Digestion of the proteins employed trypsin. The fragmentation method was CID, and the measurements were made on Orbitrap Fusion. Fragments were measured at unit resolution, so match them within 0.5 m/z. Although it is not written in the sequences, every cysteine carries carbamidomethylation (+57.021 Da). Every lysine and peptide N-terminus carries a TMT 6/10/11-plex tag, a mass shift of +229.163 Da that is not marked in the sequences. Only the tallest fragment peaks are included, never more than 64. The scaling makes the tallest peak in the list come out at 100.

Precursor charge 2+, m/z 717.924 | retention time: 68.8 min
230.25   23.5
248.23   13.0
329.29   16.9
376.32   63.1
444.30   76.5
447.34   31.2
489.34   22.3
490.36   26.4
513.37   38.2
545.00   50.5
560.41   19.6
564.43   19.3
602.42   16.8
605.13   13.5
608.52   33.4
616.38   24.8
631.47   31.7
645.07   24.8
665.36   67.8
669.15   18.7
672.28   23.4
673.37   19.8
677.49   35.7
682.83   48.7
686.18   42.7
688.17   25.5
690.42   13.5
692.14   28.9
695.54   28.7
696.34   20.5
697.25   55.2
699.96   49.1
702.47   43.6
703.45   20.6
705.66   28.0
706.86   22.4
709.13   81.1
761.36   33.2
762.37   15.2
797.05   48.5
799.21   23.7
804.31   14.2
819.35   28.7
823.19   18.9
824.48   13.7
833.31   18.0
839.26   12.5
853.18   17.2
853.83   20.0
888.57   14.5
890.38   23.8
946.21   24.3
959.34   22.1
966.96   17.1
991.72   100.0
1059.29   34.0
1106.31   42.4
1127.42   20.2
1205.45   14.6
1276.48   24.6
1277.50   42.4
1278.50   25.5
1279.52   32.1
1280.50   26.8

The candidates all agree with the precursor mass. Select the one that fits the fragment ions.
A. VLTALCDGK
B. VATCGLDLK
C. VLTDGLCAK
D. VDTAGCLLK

Choose D, VDTAGCLLK. Matched fragment ions of the b and y series: 4 for A, 6 for B, 5 for C and 16 for D.

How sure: 99%
Interpreted peaks:
991.72  y7
709.13  prec-H2O(2+)
444.30  b2
376.32  y1
545.00  b3
1106.31  y8
1059.29  b8
819.35  y5
616.38  b4
946.21  b7
890.38  y6
489.34  y2
833.31  b6
329.29  b1
602.42  y3